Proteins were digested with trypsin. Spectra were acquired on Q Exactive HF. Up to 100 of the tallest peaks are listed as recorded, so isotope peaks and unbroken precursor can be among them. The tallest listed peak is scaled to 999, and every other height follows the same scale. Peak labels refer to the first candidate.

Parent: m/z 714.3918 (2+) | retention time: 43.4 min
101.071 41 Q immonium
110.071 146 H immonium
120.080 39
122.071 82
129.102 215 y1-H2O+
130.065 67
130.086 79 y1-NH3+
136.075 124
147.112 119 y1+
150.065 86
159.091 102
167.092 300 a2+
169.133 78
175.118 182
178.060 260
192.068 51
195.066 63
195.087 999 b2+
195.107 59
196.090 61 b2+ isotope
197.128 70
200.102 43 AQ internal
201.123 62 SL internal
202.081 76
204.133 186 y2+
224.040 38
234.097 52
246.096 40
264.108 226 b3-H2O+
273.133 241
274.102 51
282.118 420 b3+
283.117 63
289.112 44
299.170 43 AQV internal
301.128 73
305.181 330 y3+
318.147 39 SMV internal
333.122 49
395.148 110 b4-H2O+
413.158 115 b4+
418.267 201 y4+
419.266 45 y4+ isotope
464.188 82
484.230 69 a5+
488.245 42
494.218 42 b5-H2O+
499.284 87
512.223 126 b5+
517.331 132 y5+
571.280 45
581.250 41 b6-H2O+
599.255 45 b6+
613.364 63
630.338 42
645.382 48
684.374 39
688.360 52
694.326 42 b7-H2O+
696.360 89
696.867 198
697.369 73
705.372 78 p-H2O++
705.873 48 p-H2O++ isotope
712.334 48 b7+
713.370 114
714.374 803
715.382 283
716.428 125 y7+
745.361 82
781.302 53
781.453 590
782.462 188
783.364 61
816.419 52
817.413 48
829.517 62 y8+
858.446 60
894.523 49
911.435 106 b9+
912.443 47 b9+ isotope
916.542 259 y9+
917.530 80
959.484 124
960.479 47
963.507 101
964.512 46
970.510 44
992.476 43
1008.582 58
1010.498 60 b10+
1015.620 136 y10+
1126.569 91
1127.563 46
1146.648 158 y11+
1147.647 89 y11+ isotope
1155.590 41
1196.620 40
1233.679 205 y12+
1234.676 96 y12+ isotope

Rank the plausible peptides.
GHSMVSLAQVLTGK (fairly confident)